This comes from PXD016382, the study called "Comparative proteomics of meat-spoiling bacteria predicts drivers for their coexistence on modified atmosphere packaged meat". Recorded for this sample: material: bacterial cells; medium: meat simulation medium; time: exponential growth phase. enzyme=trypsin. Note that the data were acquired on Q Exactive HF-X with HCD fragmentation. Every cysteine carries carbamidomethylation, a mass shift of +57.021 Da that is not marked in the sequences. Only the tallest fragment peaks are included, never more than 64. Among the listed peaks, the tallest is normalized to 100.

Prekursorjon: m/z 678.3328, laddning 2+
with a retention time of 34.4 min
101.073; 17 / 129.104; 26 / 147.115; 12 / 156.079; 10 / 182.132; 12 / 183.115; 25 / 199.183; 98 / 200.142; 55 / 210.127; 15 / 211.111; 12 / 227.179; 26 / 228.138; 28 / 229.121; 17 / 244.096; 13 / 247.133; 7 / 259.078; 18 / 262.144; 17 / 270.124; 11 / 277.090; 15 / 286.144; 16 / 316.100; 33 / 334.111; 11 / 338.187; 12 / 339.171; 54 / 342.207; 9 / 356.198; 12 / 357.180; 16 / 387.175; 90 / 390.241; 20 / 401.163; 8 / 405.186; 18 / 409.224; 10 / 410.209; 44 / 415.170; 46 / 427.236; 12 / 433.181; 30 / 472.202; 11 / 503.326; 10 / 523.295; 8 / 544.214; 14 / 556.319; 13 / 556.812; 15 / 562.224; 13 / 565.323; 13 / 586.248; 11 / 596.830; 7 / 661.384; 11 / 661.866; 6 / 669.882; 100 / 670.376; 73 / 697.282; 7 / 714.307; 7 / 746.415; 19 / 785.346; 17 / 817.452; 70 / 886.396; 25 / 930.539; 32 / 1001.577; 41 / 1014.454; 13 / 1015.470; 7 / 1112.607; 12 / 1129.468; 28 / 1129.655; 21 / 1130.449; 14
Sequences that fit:
* IIDGATAQNAMNH | near certain
PTMs: none
Molecular formula: C55H90N18O20S
Calculated mass: 1354.6299 Da
Error: +15.6 ppm
Matched intensity: 18%
Measured neutral mass: 1354.651 Da
Termini: one end was not made by the enzyme
Ions assigned: 199.18 (a2); 227.18 (b2); 886.40 (y8); 101.07 (imm(Q)); 785.35 (y7); 1014.45 (y10); 586.25 (y5); 270.12 (y2); 472.20 (y4); 156.08 (y1); 342.21 (b3); 401.16 (y3); 697.28 (y6-NH3); 714.31 (y6)